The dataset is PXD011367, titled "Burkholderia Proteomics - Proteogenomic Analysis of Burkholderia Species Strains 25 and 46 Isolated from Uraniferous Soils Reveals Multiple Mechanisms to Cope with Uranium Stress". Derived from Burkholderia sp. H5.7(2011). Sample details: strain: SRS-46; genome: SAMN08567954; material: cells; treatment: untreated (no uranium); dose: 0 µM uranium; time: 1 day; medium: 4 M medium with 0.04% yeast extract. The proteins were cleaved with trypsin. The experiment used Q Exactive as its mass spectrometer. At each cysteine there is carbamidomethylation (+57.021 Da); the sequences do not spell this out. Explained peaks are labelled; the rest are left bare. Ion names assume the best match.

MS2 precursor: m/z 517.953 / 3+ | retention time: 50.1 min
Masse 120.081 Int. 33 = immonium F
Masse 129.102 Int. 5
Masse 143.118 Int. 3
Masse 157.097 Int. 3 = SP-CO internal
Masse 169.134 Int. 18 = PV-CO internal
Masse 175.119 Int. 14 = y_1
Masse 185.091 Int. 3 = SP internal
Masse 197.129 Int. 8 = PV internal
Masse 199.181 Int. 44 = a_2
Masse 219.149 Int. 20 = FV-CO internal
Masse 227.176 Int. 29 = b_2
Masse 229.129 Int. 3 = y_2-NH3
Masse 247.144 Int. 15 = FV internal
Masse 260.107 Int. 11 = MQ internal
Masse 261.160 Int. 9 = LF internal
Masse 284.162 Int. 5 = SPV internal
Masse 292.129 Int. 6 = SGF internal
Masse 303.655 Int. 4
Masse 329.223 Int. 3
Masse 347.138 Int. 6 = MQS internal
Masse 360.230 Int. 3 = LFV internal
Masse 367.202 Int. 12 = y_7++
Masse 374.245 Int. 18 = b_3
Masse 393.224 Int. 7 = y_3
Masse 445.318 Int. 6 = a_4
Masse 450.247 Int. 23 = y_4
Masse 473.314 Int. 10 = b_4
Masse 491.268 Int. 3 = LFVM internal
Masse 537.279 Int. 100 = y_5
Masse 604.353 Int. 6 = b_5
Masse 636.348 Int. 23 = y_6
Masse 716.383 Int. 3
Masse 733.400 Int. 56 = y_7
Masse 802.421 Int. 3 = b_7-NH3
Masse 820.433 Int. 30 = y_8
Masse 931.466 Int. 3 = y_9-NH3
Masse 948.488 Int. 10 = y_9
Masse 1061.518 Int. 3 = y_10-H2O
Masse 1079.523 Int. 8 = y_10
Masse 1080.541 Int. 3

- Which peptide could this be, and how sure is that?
  - LLFVMQSPVSGFAR, 99%

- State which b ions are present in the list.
  b2, b3, b4 and b5.

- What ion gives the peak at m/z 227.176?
  mz=227.176; ion=b_2; description=the first 2 residues (LL), charge 1+

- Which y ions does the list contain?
  y1, y3, y4, y5, y6, y7, y8, y9 and y10.